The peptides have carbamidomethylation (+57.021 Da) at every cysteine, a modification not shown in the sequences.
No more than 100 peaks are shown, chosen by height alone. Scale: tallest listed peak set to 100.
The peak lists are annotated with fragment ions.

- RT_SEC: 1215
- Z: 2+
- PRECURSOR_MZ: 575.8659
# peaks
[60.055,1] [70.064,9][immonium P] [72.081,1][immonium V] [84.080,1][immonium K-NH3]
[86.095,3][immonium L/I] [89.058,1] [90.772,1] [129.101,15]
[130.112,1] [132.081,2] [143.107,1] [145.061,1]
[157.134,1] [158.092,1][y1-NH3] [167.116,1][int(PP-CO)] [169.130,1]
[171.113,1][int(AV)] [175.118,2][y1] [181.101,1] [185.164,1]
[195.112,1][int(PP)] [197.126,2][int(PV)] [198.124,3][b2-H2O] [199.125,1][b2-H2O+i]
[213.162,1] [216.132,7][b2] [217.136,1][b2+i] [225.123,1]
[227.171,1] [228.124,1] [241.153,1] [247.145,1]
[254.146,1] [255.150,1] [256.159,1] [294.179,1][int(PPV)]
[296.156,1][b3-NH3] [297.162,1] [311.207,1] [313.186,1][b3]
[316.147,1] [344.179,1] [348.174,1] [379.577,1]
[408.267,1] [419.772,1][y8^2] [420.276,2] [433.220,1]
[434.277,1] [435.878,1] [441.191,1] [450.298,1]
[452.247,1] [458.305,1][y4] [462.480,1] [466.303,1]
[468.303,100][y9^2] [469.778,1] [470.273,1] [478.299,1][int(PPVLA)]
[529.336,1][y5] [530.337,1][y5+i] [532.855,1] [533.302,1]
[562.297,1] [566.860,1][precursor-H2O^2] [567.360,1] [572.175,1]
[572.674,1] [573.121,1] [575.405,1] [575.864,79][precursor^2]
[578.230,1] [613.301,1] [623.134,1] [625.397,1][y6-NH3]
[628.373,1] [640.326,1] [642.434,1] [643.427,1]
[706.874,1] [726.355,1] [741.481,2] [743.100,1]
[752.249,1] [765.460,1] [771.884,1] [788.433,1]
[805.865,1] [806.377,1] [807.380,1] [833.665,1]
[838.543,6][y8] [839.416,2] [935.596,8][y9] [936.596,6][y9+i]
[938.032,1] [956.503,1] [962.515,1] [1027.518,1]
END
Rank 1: SKPPVLAAVLR - high
Molecular formula: C53H95N15O13 | Precursor error: -5.3 ppm | Intensity explained: 80% | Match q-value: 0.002 | Precursor neutral mass: 1149.717 Da | Peptide ends: one end was not made by the enzyme

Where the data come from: Protein cleavage by trypsin. Fragmentation was done with CID.